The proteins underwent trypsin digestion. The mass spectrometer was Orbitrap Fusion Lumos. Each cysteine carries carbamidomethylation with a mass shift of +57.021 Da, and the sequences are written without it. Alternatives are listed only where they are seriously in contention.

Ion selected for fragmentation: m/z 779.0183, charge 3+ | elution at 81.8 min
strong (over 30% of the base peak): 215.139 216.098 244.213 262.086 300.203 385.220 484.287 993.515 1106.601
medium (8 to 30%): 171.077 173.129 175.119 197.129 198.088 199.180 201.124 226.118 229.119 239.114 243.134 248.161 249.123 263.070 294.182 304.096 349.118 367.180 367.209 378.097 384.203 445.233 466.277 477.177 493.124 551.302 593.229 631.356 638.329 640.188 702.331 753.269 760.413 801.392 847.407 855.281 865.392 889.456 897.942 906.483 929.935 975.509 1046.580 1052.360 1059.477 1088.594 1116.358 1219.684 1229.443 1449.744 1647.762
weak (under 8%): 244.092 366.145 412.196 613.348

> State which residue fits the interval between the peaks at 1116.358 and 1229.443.
Gap of 113.085 observed, consistent with residue mass 113.084 for leucine or isoleucine (L/I).

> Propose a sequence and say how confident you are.
#1 GGM[Oxidation]SQFDM[Oxidation]DDILSQFFVHTK - 99%

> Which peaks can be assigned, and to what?
int LS-CO 173.129
b3-CH4SO 198.088
int LS 201.124
int SQ 216.098
int DI 229.119
int HT 239.114
y2 248.161
b3 262.086
int DM[Oxidation] 263.070
b4 349.118
y3-H2O 367.209
int DM[Oxidation]D 378.097
int FVH 384.203
y3 385.220
y7-NH3++ 445.233
y4-H2O 466.277
b5 477.177
y4 484.287
int DM[Oxidation]DD 493.124
y5-H2O 613.348
y5 631.356
y6-H2O 760.413
y7-NH3 889.456
y15-CH4SO++ 897.942
y7 906.483
y15++ 929.935
y8-H2O 975.509
y8 993.515
b10-CH4SO 1052.360
y9-H2O 1088.594
y9 1106.601
b10 1116.358
y10 1219.684
b11 1229.443
y12 1449.744

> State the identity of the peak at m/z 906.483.
Ion: y7. m/z: 906.483. Corresponds to the last 7 residues (QFFVHTK), charge 1+.

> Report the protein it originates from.
DnaJ family protein (EHI_151260, C4LSG9), residues 78 to 97.